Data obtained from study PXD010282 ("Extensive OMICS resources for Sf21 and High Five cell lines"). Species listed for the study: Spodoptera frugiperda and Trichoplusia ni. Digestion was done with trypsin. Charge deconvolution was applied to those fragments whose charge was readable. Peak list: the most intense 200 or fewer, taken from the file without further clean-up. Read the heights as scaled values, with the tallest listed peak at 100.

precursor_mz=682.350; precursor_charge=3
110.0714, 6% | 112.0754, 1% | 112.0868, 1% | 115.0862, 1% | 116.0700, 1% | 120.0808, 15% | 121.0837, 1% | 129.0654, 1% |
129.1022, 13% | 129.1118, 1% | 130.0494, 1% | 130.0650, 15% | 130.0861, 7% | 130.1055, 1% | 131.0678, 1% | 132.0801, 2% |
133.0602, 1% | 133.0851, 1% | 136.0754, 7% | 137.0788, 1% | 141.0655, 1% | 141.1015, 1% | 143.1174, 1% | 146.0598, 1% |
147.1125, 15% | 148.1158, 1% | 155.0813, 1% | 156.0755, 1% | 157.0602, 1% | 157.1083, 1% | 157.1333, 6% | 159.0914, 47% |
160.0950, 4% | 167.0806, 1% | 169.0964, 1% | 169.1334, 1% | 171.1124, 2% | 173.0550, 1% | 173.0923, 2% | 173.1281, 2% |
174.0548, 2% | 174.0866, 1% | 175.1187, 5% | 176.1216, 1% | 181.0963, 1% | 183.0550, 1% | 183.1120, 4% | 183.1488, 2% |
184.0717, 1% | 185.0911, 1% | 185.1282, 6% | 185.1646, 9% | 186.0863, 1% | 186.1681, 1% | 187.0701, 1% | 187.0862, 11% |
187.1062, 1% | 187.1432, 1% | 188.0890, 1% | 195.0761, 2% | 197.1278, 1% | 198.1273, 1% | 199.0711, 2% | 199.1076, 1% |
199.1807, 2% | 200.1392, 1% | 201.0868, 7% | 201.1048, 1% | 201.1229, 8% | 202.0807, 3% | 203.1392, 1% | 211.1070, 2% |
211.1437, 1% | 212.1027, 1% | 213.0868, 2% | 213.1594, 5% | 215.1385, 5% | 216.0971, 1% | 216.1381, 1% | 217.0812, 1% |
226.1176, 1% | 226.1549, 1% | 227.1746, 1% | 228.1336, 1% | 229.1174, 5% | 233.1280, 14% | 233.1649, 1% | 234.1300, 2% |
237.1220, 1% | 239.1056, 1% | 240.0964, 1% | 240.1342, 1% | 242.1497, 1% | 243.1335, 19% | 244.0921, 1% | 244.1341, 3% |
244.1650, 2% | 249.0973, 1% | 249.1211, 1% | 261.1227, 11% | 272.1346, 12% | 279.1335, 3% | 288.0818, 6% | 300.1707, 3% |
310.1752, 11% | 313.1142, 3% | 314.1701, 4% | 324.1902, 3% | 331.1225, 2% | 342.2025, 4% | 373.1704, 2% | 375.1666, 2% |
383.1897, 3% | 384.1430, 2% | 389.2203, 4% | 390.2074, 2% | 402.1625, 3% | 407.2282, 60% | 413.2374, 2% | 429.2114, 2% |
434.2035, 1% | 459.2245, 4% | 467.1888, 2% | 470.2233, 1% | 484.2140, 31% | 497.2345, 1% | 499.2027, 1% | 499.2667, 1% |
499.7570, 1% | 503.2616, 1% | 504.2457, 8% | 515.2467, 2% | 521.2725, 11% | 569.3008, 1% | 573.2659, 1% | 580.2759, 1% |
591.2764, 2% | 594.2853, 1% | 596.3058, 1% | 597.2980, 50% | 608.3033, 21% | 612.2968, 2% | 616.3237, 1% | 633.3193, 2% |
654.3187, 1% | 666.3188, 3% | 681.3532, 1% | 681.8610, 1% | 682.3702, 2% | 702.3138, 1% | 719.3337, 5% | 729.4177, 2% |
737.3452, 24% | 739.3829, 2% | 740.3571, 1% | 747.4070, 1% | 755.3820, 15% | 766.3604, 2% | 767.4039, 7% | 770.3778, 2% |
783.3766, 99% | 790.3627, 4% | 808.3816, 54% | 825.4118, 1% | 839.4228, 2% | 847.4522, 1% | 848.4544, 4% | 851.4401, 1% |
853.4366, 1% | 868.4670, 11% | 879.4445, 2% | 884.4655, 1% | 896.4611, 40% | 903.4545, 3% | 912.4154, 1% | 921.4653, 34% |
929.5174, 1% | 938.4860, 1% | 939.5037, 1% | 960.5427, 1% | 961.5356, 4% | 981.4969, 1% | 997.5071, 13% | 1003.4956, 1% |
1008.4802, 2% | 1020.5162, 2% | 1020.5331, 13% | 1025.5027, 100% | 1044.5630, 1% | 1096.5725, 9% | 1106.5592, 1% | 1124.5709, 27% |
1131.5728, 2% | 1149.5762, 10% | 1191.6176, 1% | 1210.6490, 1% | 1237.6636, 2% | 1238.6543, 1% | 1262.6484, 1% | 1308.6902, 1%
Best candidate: RDPDLWLEVLAESNPYK
Reliability: almost certain
Mods: none | Calculated mass: 2044.0266 Da | Intensity explained: 82% | Backbone bonds with an ion: 14 of 16 | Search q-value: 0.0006
What each peak is: [(112.0868, "immonium R-NH3"), (129.1022, "y1-H2O"), (129.1118, "a1"), (130.0861, "y1-NH3"), (136.0754, "immonium Y"), (137.0788, "immonium Y 13C"), (147.1125, "y1"), (148.1158, "y1 13C"), (157.1333, "LA-CO internal"), (159.0914, "immonium W"), (160.0950, "immonium W 13C"), (173.0923, "AE-CO internal"), (174.0866, "SN-CO internal"), (184.0717, "SN-H2O internal"), (185.0911, "DP-CO internal"), (185.1282, "LA internal"), (185.1646, "VL-CO internal"), (186.1681, "VL-CO internal 13C"), (199.0711, "ES-H2O internal"), (201.0868, "AE internal"), (201.1229, "DL-CO internal"), (202.0807, "SN internal"), (212.1027, "NP internal"), (213.0868, "DP internal"), (213.1594, "VL internal"), (215.1385, "LE-CO internal"), (217.0812, "ES internal"), (229.1174, "DL internal"), (233.1280, "PY-CO internal"), (234.1300, "PY-CO internal 13C"), (243.1335, "LE internal"), (244.1341, "LE internal 13C"), (261.1227, "PY internal"), (272.1346, "b2"), (300.1707, "LW internal"), (310.1752, "y2"), (313.1142, "ESN-H2O internal"), (314.1701, "LAE internal"), (324.1902, "LEV-H2O internal"), (331.1225, "ESN internal"), (342.2025, "LEV internal"), (375.1666, "NPY internal"), (383.1897, "b6-H2O²⁺"), (389.2203, "y3-H2O"), (402.1625, "AESN internal"), (407.2282, "y3"), (413.2374, "EVLA internal"), (429.2114, "WLE internal"), (467.1888, "b4-NH3"), (484.2140, "b4"), (503.2616, "y4-H2O"), (504.2457, "y4-NH3"), (521.2725, "y4"), (569.3008, "a5"), (580.2759, "b5-NH3"), (591.2764, "y5-NH3"), (597.2980, "b5"), (608.3033, "y5"), (719.3337, "y6-H2O"), (737.3452, "y6"), (755.3820, "a6"), (783.3766, "b6"), (808.3816, "y7"), (868.4670, "a7"), (896.4611, "b7"), (903.4545, "y8-H2O"), (921.4653, "y8"), (997.5071, "a8"), (1008.4802, "b8-NH3"), (1020.5331, "y9"), (1025.5027, "b8"), (1096.5725, "a9"), (1106.5592, "b9-H2O"), (1124.5709, "b9"), (1131.5728, "y10-H2O"), (1149.5762, "y10"), (1237.6636, "b10"), (1262.6484, "y11"), (1308.6902, "b11")]